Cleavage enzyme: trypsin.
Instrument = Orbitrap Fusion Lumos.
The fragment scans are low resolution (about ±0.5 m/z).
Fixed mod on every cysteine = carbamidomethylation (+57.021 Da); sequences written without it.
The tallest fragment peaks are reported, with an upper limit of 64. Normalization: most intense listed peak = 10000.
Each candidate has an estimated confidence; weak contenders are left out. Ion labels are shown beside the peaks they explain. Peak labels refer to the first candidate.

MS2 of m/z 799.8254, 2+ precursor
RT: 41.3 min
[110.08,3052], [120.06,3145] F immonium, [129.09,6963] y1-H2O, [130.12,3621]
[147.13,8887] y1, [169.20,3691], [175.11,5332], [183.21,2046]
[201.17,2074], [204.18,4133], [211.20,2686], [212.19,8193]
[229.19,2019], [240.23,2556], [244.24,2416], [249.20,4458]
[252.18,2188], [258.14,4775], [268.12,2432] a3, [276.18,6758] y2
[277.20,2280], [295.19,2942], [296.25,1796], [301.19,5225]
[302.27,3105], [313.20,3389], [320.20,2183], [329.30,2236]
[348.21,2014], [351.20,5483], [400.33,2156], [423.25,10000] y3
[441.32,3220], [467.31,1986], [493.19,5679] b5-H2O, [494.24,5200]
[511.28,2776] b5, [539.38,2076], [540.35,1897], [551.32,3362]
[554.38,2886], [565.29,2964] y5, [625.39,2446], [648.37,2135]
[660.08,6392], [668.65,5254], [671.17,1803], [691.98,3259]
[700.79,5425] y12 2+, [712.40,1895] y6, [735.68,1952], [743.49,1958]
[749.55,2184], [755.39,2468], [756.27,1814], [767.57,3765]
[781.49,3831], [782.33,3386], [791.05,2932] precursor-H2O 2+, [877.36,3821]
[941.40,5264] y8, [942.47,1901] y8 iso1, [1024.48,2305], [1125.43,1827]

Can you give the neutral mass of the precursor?
With 1.00728 as the proton mass, (m/z − 1.00728) × 2 = 1597.636 Da.

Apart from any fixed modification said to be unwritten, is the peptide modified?
Yes. Modification entry: cyclisation to pyroglutamate on the N-terminus, oxidation on M6 and oxidation on M9.

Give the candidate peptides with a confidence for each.
[-17.0265]-QSPNTM[+15.9949]NDM[+15.9949]AAFEK
Confidence in the match: 99%
Runners-up: none

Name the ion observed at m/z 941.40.
The ion y8 gives the peak at m/z 941.40; it corresponds to the last 8 residues (NDMAAFEK), charge 1+.